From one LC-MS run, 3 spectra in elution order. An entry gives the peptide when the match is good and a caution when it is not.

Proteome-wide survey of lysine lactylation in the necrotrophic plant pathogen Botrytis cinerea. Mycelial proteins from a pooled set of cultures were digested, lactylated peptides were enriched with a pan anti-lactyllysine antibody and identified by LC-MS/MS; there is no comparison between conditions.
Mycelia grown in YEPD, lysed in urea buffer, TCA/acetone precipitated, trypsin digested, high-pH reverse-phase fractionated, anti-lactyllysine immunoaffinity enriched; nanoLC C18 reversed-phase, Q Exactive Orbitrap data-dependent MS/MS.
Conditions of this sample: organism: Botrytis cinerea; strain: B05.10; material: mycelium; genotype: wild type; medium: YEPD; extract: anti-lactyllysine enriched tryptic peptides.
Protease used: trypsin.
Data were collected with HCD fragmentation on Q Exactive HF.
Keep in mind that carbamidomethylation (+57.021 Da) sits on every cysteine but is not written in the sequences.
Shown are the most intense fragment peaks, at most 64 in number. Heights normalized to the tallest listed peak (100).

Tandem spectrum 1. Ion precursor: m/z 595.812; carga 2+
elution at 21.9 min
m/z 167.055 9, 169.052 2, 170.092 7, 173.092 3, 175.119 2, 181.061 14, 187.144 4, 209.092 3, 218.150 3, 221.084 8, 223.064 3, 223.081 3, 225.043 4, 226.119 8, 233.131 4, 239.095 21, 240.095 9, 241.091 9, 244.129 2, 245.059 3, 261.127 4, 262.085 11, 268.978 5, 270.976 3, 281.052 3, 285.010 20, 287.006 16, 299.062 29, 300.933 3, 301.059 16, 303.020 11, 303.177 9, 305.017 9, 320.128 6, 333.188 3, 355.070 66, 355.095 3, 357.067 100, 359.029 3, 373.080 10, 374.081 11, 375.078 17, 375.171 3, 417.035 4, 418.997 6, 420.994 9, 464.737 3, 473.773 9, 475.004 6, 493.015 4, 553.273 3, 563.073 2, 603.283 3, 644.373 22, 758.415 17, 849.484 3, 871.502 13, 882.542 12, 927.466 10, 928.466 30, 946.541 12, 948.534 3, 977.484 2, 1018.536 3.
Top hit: TAM[+15.9949]INPK[+86.0368]ASR
How sure: tentative
Also possible: nothing close
Explained peaks: 173.092 b2; 175.119 y1; 320.128 b3; 333.188 y3; 644.373 y5; 758.415 y6; 871.502 y7; 1018.536 y8

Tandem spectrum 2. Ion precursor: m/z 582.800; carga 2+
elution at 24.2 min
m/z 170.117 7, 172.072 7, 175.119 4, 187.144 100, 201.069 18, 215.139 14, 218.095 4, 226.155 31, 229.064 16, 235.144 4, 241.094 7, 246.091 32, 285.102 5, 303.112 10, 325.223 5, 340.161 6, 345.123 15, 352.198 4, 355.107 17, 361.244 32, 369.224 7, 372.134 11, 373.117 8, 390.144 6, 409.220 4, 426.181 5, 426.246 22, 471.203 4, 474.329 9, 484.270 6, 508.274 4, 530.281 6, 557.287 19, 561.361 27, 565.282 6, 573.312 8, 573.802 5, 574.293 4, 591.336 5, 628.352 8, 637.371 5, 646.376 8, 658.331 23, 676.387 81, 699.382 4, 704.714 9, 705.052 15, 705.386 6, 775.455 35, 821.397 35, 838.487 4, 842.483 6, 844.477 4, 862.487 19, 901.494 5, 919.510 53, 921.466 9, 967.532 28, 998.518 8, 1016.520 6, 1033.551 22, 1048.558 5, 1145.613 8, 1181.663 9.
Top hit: MNGSVDSIK[+86.0368]K
How sure: good
Also possible: MNGSVDSIKK[+86.0368] (speculative)
The fragments leave the site open.
Explained peaks (top candidate): 172.072 NG internal; 218.095 a2; 229.064 b2-NH3; 246.091 b2; 285.102 b3-H2O; 303.112 b3; 361.244 y2; 372.134 b4-H2O; 373.117 b4-NH3; 390.144 b4; 471.203 b5-H2O; 474.329 y3; 508.274 y9-H2O++; 530.281 DSIK[+86.0368] internal; 561.361 y4; 676.387 y5; 775.455 y6; 844.477 y7-H2O; 862.487 y7; 901.494 y8-H2O; 919.510 y8; 1016.520 y9-NH3; 1033.551 y9

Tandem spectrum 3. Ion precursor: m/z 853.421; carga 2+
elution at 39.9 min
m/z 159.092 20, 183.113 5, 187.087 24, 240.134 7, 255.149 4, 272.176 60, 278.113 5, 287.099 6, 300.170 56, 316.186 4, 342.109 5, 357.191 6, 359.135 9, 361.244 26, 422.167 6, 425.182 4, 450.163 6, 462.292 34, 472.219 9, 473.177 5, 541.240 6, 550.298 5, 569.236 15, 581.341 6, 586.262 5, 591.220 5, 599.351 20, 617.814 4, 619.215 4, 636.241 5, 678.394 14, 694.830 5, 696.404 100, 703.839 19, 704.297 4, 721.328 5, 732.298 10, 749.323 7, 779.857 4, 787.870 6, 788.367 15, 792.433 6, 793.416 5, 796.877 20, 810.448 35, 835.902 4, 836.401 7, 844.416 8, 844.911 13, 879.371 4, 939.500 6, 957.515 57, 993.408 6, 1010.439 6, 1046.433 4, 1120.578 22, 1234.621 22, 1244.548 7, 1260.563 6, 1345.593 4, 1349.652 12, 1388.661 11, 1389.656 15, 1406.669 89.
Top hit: LWGDNYFNPHTK[+86.0368]K
How sure: good
Also possible: nothing close
Explained peaks: 159.092 imm W; 272.176 a2; 278.113 NY internal; 287.099 GDN internal; 300.170 b2; 316.186 TK[+86.0368] internal; 357.191 b3; 359.135 WGD internal; 361.244 y2; 425.182 NYF internal; 450.163 GDNY internal; 462.292 y3; 472.219 b4; 473.177 WGDN internal; 550.298 PHTK[+86.0368] internal; 569.236 b5-NH3; 581.341 y4-H2O; 586.262 b5; 599.351 y4; 617.814 y9++; 678.394 y5-H2O; 694.830 y11-H2O++; 696.404 y5; 703.839 y11++; 721.328 a6; 732.298 b6-NH3; 749.323 b6; 787.870 y12-H2O++; 788.367 y12-NH3++; 792.433 y6-H2O; 793.416 y6-NH3; 796.877 y12++; 810.448 y6; 844.416 parent-H2O++; 844.911 parent-NH3++; 879.371 b7-NH3; 939.500 y7-H2O; 957.515 y7; 993.408 b8-NH3; 1010.439 b8; 1120.578 y8; 1234.621 y9; 1244.548 b10; 1345.593 b11; 1349.652 y10; 1388.661 y11-H2O; 1389.656 y11-H2O isotope; 1406.669 y11